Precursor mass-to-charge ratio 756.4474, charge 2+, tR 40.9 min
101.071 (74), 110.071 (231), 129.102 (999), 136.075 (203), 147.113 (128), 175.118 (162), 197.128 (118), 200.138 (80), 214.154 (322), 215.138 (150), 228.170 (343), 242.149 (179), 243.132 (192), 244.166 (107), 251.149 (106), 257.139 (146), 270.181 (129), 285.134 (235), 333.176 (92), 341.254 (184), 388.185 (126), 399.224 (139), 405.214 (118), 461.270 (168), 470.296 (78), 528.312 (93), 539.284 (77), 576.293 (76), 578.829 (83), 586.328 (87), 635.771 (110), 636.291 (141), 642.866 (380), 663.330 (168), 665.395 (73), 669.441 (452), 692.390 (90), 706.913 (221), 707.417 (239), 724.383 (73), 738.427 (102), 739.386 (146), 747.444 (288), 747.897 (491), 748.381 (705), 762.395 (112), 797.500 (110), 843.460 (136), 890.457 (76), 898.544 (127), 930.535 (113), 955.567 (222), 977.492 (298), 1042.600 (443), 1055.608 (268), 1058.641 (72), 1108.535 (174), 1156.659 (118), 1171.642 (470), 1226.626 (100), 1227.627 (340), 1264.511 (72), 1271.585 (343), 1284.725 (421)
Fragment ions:
- 175.118: y_1
- 669.441: y_6
- 797.500: y_7
- 898.544: y_8
- 955.567: y_9
- 1042.600: y_10
- 1171.642: y_11
- 586.328: y_11++
- 1284.725: y_12
- 642.866: y_12++
- 706.913: y_13++
- 228.170: b_2
- 341.254: b_3
- 470.296: b_4
- 843.460: b_8
- 747.444: prec-H2O++
- 101.071: imm Q
- 707.417: y_13++ M+1
Peptide: VKIESGTQPGKVLR
Certainty: 99%
Modifications: none
Formula: C66H118N20O20
Matched intensity: 34%
Bonds covered: 9 of 13
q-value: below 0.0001
Protein: Chaperone protein DnaJ (dnaJ, A0A412XUR8)
Location: 315-328
Taxon: Bacteroides intestinalis
Order taken from the database: P9-L13

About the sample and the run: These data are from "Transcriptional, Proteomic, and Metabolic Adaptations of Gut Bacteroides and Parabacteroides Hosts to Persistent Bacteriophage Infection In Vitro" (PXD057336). enzyme=trypsin. Peptides were fragmented with HCD and the spectra were recorded on Orbitrap Exploris 480.